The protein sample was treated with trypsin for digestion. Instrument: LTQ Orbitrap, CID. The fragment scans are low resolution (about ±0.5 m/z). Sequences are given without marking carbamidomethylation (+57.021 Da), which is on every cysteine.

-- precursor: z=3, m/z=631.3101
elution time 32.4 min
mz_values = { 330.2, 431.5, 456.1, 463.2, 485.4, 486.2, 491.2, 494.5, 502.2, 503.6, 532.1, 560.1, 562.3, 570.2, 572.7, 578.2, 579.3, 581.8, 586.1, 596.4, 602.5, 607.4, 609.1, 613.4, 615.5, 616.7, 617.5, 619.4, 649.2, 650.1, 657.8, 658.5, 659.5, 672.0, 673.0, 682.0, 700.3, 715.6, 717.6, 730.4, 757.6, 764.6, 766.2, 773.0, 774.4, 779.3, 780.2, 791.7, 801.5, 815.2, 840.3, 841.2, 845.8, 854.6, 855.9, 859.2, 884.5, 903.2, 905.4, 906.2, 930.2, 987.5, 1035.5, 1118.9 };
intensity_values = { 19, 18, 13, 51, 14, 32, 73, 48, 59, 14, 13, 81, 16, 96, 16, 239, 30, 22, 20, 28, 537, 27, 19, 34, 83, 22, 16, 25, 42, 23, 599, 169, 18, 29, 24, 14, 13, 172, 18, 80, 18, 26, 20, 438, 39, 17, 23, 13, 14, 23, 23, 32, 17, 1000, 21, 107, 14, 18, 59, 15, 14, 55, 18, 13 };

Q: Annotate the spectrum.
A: 502.2 y5 | 615.5 y6 | 730.4 y7 | 987.5 y9 | 494.5 y9^2 | 560.1 y10^2 | 657.8 y12^2 | 715.6 y13^2 | 773.0 y14^2 | 854.6 y15^2 | 570.2 y15^3 | 602.5 y16^3 | 463.2 b4 | 578.2 b5 | 774.4 b7 | 905.4 b8 | 581.8 b10^2 | 579.3 b5 13C | 906.2 b8 13C

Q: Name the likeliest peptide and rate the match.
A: SPYDDPVMKEDIANLGK (confidence 0.99)

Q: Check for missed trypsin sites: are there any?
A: Missed cleavage count: 1; located after K9.

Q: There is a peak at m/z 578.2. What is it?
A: m/z 578.2 corresponds to b5, i.e. the first 5 residues (SPYDD), charge 1+.